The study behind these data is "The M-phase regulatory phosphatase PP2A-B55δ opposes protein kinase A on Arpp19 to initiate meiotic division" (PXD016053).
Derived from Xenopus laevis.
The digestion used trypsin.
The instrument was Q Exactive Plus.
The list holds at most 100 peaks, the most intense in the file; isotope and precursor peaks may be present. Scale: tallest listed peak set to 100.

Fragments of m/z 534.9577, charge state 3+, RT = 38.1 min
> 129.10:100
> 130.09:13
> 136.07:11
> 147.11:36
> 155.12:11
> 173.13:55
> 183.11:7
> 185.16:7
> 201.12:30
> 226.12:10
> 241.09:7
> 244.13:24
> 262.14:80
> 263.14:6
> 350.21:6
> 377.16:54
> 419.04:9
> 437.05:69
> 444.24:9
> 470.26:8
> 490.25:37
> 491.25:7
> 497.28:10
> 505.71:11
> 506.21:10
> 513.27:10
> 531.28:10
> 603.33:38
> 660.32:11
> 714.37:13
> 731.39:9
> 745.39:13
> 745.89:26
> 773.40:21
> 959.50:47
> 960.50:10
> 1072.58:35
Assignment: LSSDKLEVQLIDDK
How sure: 0.99
Modified residues: none
Chemical formula: C69H119N17O26
Monoisotopic mass: 1601.8512 Da
Precursor error: +0.0 ppm
Share of listed intensity explained: 77%
Cleavages seen: 11 of 13
Observed mass: 1601.851 Da
Order not shown by the fragments: S3-K5
What each peak is: {"129.10": "y1-H2O", "130.09": "y1-NH3", "147.11": "y1", "173.13": "a2", "183.11": "b2-H2O", "201.12": "b2", "244.13": "y2-H2O", "262.14": "y2", "263.14": "y2 isotope", "377.16": "y3", "444.24": "internal SDKL", "470.26": "internal LEVQ", "490.25": "y4", "491.25": "y4 isotope", "513.27": "b5-H2O", "531.28": "b5", "603.33": "y5", "714.37": "y6-NH3", "731.39": "y6", "745.39": "y13 2+", "773.40": "b7", "959.50": "y8", "960.50": "y8 isotope", "1072.58": "y9"}